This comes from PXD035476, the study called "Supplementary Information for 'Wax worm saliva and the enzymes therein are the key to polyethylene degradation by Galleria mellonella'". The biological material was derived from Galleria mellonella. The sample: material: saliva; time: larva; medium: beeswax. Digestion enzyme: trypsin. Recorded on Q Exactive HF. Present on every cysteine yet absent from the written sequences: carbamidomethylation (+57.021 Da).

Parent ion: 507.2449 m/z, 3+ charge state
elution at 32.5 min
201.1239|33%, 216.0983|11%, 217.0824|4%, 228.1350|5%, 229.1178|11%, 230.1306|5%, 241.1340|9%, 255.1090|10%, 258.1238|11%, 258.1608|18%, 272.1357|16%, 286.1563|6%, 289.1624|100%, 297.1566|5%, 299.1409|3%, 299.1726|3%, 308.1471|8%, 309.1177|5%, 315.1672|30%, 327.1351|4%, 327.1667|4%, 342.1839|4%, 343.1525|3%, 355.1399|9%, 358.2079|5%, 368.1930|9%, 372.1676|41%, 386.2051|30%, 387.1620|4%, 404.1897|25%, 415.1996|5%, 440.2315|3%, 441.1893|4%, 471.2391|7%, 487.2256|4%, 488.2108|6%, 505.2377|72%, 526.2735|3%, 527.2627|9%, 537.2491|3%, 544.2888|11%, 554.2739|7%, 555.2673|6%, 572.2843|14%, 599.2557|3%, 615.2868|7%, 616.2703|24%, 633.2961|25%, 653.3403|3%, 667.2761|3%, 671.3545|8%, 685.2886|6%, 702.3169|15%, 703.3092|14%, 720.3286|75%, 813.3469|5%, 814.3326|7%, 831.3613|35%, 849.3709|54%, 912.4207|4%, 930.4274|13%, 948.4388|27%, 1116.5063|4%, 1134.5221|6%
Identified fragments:
* 289.16 = y2 +NR
* 404.19 = y3 +N(deam)
* 505.24 = y4 +T
* 633.30 = y5 +Q
* 720.33 = y6 +S
* 849.37 = y7 +E
* 948.44 = y8 +V
* 1134.52 = y9 +W
* 201.12 = b2 +SI
* 315.17 = b3 +N
* 386.21 = b4 +A
* 572.28 = b5 +W
* 671.35 = b6 +V
* 272.14 = y2-17
* 387.16 = y3-17
* 487.23 = y4-18
* 488.21 = y4-17
* 615.29 = y5-18
* 616.27 = y5-17
* 308.15 = y5-18^2
* 702.32 = y6-18
* 703.31 = y6-17
* 831.36 = y7-18
* 930.43 = y8-18
* 1116.51 = y9-18
* 297.16 = b3-18
* 368.19 = b4-18
* 554.27 = b5-18
* 653.34 = b6-18
* 358.21 = a4
* 544.29 = a5
* 216.10 = int. SQ
* 217.08 = int. ES
* 228.14 = int. IN
* 229.12 = int. VE
* 230.13 = int. AW-28
* 258.12 = int. AW
* 258.16 = int. WV-28
* 286.16 = int. WV
* 299.17 = int. INA
* 372.17 = int. NAW
* 415.20 = int. WVE
* 471.24 = int. NAWV
First choice: SINAWVESQTN(deam)NR
Probability correct: 99%
Formula: C63H98N20O24
Mass error: +4.3 ppm
Matched intensity: 88%
Cleavages seen: 10 of 12
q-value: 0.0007